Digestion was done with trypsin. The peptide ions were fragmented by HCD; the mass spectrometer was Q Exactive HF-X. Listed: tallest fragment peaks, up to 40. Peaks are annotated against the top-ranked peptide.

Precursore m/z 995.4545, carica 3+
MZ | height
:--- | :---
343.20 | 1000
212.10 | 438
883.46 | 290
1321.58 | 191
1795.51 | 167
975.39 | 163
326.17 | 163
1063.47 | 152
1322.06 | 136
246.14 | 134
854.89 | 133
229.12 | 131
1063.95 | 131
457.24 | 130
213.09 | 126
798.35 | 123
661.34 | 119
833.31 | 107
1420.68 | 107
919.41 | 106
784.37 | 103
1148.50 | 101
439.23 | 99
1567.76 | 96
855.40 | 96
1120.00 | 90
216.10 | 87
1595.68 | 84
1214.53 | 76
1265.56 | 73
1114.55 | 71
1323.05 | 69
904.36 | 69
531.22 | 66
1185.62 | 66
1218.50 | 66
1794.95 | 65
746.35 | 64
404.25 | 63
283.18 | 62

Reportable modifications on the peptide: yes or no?
No.

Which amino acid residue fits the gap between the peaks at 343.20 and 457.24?
The interval measures 114.04 and matches asparagine (N), residue mass 114.04.

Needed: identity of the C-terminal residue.
L/I, that is, leucine or isoleucine.

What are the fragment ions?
{"212.10": "internal-NP", "216.10": "internal-TN", "229.12": "y2-NH3", "246.14": "y2", "326.17": "y3-NH3", "343.20": "y3", "439.23": "y4-H2O", "457.24": "y4", "746.35": "y7", "798.35": "b14++", "833.31": "b7", "854.89": "b15++", "904.36": "b8", "919.41": "b16++", "975.39": "b9", "1063.47": "b19++", "1120.00": "b20++", "1148.50": "b21++", "1218.50": "b11", "1321.58": "b24++", "1595.68": "b14"}

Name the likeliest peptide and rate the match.
KSEDEEDAAKDTYIIECQGIGMTNPNL
ID confidence: 0.99

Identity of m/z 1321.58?
m/z 1321.58 is labelled b24++, which refers to the first 24 residues (KSEDEEDAAKDTYIIECQGIGMTN), charge 2+.

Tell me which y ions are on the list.
y2, y3, y4 and y7.